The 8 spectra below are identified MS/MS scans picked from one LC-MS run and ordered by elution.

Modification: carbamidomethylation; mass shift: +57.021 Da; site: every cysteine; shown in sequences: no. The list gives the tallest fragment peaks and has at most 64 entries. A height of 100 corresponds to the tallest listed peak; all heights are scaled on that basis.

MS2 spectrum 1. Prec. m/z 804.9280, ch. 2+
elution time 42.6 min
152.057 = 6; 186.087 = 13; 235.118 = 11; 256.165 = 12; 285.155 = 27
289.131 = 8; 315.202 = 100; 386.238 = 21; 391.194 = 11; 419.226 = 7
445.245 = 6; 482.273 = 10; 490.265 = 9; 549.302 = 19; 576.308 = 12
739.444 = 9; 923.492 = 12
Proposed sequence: GQVLCKPGSVTPHTK (fairly high)
Cleavages seen: 4 of 14
Observed mass: 1607.841 Da
Fragment matches: 482.273 -> y4+, 923.492 -> y9+, 186.087 -> b2+, 285.155 -> b3+

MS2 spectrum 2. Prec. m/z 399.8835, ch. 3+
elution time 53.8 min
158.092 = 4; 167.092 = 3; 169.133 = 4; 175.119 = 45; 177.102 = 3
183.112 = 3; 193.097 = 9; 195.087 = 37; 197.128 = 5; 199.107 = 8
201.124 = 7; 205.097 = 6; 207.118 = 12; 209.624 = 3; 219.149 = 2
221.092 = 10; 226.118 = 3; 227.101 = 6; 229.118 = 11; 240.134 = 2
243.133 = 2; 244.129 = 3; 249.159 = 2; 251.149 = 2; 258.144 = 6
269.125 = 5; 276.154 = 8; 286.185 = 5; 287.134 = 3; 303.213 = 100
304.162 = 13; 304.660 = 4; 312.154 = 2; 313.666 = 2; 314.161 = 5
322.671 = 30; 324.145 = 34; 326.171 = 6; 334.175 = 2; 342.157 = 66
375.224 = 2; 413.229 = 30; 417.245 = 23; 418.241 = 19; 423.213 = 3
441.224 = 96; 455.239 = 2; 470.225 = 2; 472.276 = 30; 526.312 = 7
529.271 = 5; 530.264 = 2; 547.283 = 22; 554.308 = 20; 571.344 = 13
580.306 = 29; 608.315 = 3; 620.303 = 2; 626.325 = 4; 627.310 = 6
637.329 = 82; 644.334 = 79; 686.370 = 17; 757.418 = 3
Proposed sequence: HGFVLPEDKR (high)
Cleavages seen: 8 of 9
Observed mass: 1196.629 Da
Fragment matches: 175.119 -> y1+, 303.213 -> y2+, 418.241 -> y3+, 209.624 -> y3++, 547.283 -> y4+, 644.334 -> y5+, 322.671 -> y5++, 757.418 -> y6+, 195.087 -> b2+, 342.157 -> b3+, 441.224 -> b4+, 554.308 -> b5+, 158.092 -> y1-NH3+, 286.185 -> y2-NH3+, 529.271 -> y4-H2O+, 626.325 -> y5-H2O+, 627.310 -> y5-NH3+, 313.666 -> y5-H2O++, 324.145 -> b3-H2O+, 423.213 -> b4-H2O+, 167.092 -> a2+, 314.161 -> a3+, 413.229 -> a4+, 526.312 -> a5+, 177.102 -> int. GF-CO, 199.107 -> int. PE-CO, 205.097 -> int. GF, 227.101 -> int. PE, 244.129 -> int. DK, 304.162 -> int. GFV, 470.225 -> int. PEDK
Looks chimeric with: IDVPVEK, 2+, precursor 400.23. Ions: 229.118 -> b2+, 276.154 -> y2+, 375.224 -> y3+, 472.276 -> y4+, 571.344 -> y5+, 686.370 -> y6+

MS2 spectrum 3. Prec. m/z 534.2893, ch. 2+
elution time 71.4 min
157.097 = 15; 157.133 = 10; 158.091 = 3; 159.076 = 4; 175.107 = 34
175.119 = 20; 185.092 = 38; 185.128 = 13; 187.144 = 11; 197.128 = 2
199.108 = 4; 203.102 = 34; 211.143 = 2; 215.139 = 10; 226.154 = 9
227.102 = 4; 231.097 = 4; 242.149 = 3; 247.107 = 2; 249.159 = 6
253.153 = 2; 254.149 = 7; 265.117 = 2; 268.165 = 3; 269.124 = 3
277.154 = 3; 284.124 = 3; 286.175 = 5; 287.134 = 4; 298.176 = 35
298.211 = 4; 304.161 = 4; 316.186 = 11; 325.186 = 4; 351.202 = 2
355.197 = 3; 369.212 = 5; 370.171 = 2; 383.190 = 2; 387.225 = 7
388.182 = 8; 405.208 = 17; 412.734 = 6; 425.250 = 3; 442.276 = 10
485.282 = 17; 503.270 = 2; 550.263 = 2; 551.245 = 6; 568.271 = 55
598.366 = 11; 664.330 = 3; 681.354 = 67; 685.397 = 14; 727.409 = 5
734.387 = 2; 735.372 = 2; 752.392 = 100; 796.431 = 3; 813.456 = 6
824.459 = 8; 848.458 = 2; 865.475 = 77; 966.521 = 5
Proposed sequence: TTLALYTER (high)
Cleavages seen: 8 of 8
Observed mass: 1066.564 Da
Fragment matches: 175.119 -> y1+, 304.161 -> y2+, 405.208 -> y3+, 568.271 -> y4+, 681.354 -> y5+, 752.392 -> y6+, 865.475 -> y7+, 966.521 -> y8+, 203.102 -> b2+, 316.186 -> b3+, 387.225 -> b4+, 158.091 -> y1-NH3+, 287.134 -> y2-NH3+, 388.182 -> y3-NH3+, 550.263 -> y4-H2O+, 551.245 -> y4-NH3+, 664.330 -> y5-NH3+, 734.387 -> y6-H2O+, 735.372 -> y6-NH3+, 185.092 -> b2-H2O+, 298.176 -> b3-H2O+, 369.212 -> b4-H2O+, 175.107 -> a2+, 157.133 -> int. LA-CO, 185.128 -> int. LA, 187.144 -> int. TL-CO, 197.128 -> int. TL-H2O, 215.139 -> int. TL, 231.097 -> int. TE, 247.107 -> int. YT-H2O, 249.159 -> int. LY-CO, 265.117 -> int. YT, 268.165 -> int. TLA-H2O, 277.154 -> int. LY, 286.175 -> int. TLA, 298.211 -> int. LAL

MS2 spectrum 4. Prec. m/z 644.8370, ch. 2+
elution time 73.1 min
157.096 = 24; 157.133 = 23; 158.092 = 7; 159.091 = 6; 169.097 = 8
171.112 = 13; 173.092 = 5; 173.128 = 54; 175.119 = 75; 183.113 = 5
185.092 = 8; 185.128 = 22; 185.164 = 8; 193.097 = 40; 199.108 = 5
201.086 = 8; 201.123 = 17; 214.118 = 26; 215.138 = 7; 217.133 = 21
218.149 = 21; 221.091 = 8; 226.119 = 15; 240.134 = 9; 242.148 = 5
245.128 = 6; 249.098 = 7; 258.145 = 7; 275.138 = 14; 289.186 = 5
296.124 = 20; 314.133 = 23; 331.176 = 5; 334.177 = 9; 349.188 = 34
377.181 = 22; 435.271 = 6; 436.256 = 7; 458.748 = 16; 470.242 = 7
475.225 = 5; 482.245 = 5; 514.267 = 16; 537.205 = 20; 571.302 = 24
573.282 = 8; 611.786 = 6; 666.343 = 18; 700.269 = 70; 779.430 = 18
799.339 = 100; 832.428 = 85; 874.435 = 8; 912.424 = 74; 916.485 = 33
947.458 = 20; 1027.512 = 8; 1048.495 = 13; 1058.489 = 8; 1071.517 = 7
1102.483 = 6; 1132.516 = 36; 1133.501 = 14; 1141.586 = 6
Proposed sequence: FPQHLTEFAAK (high)
Cleavages seen: 8 of 10
Observed mass: 1287.659 Da
Fragment matches: 218.149 -> y2+, 289.186 -> y3+, 436.256 -> y4+, 666.343 -> y6+, 779.430 -> y7+, 916.485 -> y8+, 458.748 -> y8++, 1141.586 -> y10+, 571.302 -> y10++, 245.128 -> b2+, 1071.517 -> b9+, 201.123 -> y2-NH3+, 1027.512 -> y9-NH3+, 514.267 -> y9-NH3++, 217.133 -> a2+

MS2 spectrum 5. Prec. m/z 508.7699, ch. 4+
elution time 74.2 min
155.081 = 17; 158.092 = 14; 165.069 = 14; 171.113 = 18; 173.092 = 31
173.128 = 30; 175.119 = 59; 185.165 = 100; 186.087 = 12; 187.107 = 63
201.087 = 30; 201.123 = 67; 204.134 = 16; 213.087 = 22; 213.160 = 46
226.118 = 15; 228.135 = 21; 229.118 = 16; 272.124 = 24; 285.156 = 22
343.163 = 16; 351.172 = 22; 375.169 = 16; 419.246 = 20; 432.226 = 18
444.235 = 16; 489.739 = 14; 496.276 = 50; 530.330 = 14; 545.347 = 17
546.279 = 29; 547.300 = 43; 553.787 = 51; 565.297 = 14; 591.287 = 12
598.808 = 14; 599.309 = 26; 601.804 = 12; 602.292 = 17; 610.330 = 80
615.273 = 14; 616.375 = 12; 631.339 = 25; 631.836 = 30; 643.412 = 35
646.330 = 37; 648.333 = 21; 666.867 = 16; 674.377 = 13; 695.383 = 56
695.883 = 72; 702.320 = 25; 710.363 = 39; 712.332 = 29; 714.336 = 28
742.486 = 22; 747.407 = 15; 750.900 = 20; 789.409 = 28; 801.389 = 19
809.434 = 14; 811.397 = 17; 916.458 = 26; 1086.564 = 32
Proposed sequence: AAEAATQGILDFNRSPSRK (fairly high)
Cleavages seen: 7 of 18
Observed mass: 2031.050 Da
Fragment matches: 496.276 -> y8++, 553.787 -> y9++, 610.330 -> y10++, 666.867 -> y11++, 695.383 -> y12++, 272.124 -> b3+, 343.163 -> b4+, 750.900 -> y13-NH3++, 695.883 -> y12++ isotope
Looks chimeric with: M[Oxidation]QVILLER, 2+, precursor 509.29. Ions: 175.119 -> y1+, 375.169 -> b3+, 530.330 -> y4+, 643.412 -> y5+, 742.486 -> y6+

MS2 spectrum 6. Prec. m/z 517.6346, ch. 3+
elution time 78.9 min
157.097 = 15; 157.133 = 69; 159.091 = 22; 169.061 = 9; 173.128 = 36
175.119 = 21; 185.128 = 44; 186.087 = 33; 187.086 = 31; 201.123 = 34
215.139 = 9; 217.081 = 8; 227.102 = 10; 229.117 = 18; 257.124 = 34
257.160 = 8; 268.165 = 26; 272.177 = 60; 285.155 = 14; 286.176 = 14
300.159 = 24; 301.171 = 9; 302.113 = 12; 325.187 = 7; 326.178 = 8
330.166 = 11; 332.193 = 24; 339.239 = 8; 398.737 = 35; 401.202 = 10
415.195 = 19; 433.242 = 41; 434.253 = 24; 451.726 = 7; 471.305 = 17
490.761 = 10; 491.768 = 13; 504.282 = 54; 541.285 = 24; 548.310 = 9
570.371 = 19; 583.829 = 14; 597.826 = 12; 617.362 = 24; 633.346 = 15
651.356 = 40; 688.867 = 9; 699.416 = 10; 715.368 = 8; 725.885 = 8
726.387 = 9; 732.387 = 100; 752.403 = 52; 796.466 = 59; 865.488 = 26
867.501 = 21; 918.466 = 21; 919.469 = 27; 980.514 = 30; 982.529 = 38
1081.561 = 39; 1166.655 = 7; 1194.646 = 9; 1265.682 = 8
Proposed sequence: ALTVAIDAPEVAKPR (high)
Cleavages seen: 11 of 14
Observed mass: 1549.882 Da
Fragment matches: 175.119 -> y1+, 471.305 -> y4+, 570.371 -> y5+, 699.416 -> y6+, 796.466 -> y7+, 398.737 -> y7++, 867.501 -> y8+, 434.253 -> y8++, 982.529 -> y9+, 491.768 -> y9++, 548.310 -> y10++, 1166.655 -> y11+, 583.829 -> y11++, 185.128 -> b2+, 286.176 -> b3+, 268.165 -> b3-H2O+, 157.133 -> a2+
Looks chimeric with: VGQALTDLTFSNKR, 3+, precursor 517.28. Ions: 157.097 -> b2+, 285.155 -> b3+, 651.356 -> y5+, 752.403 -> y6+, 865.488 -> y7+, 980.514 -> y8+, 1081.561 -> y9+, 1194.646 -> y10+, 1265.682 -> y11+

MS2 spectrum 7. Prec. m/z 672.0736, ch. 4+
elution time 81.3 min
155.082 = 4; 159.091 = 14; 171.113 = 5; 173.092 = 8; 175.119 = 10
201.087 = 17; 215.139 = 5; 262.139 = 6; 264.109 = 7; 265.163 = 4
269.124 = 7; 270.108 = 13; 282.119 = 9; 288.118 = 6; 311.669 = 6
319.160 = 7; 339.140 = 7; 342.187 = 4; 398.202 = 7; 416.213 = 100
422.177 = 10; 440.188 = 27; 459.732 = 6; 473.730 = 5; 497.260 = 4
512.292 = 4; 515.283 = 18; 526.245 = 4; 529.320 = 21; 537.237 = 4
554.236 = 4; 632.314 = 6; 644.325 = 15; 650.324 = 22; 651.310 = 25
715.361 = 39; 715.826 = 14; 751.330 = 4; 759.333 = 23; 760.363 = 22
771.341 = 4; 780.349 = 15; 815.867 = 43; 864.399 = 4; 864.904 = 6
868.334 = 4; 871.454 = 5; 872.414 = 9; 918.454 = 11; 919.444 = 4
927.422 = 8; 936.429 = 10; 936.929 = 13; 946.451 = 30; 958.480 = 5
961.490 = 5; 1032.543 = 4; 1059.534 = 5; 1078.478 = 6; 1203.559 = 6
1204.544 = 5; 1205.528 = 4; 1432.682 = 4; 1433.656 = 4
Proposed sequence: SGHGTPIPMTSHPCGPLSGVAEVPGDK (high)
Cleavages seen: 16 of 26
Observed mass: 2684.265 Da
Fragment matches: 262.139 -> y2+, 319.160 -> y3+, 416.213 -> y4+, 515.283 -> y5+, 644.325 -> y6+, 715.361 -> y7+, 871.454 -> y9+, 958.480 -> y10+, 282.119 -> b3+, 339.140 -> b4+, 440.188 -> b5+, 537.237 -> b6+, 269.124 -> b6++, 650.324 -> b7+, 1203.559 -> b12+, 759.333 -> b15++, 864.399 -> b17++, 936.429 -> b19++, 398.202 -> y4-H2O+, 264.109 -> b3-H2O+, 422.177 -> b5-H2O+, 632.314 -> b7-H2O+, 927.422 -> b19-H2O++, 155.082 -> int. GP, 171.113 -> int. VA, 173.092 -> int. AE-CO, 201.087 -> int. AE, 270.108 -> int. PGD, 554.236 -> int. PMTSH, 864.904 -> b17++ isotope, 936.929 -> b19++ isotope
Looks chimeric with: NARPTYGWIAEEGGVEEGEDPTRR, 4+, precursor 673.07. Ions: 175.119 -> y1+, 342.187 -> b3+, 529.320 -> y4+, 946.451 -> b8+, 1059.534 -> b9+

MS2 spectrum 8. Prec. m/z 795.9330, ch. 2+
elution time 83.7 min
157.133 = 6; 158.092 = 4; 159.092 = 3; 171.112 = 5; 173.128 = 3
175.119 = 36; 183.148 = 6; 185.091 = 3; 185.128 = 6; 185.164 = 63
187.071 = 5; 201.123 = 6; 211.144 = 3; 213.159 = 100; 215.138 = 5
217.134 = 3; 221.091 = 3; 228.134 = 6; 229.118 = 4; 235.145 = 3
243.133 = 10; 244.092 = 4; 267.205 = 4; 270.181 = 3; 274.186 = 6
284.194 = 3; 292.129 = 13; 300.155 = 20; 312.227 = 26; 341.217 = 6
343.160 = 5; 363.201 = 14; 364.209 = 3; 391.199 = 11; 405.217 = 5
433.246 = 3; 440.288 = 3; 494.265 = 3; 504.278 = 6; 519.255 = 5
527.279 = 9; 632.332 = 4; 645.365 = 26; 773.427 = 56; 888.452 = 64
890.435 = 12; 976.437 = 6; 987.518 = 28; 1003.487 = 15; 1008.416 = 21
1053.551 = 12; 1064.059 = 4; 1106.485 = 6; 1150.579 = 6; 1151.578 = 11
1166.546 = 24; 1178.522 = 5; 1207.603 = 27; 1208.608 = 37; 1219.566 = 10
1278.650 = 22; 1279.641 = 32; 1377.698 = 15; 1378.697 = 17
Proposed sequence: LVVAGYVDQGGSGIVR at M+1 (fairly high)
Cleavages seen: 10 of 15
Observed mass: 1589.851 Da (M+1 peak)
Fragment matches: 175.119 -> y1+, 274.186 -> y2+, 645.365 -> y7+, 773.427 -> y8+, 888.452 -> y9+, 987.518 -> y10+, 494.265 -> y10++, 1150.579 -> y11+, 1207.603 -> y12+, 1278.650 -> y13+, 1377.698 -> y14+, 213.159 -> b2+, 312.227 -> b3+, 440.288 -> b5+, 158.092 -> y1-NH3+, 185.164 -> a2+, 171.112 -> int. VA, 221.091 -> int. GY, 228.134 -> int. VAG, 244.092 -> int. DQ, 270.181 -> int. VVA, 292.129 -> int. AGY, 343.160 -> int. VDQ, 391.199 -> int. VAGY, 1151.578 -> y11+ isotope, 1208.608 -> y12+ isotope, 1378.697 -> y14+ isotope

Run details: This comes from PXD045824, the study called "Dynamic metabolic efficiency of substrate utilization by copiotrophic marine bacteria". The study covers Alteromonas macleodii and Ruegeria pomeroyi DSS-3. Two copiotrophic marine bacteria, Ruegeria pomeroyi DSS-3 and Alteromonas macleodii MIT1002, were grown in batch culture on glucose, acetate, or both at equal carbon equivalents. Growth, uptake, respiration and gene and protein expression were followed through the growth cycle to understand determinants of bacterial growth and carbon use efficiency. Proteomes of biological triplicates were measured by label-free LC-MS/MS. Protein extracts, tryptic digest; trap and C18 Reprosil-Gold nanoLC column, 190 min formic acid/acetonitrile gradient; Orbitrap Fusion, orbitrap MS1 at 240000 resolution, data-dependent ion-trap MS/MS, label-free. The peptides come from proteins digested with trypsin. Instrument of acquisition: Orbitrap Fusion.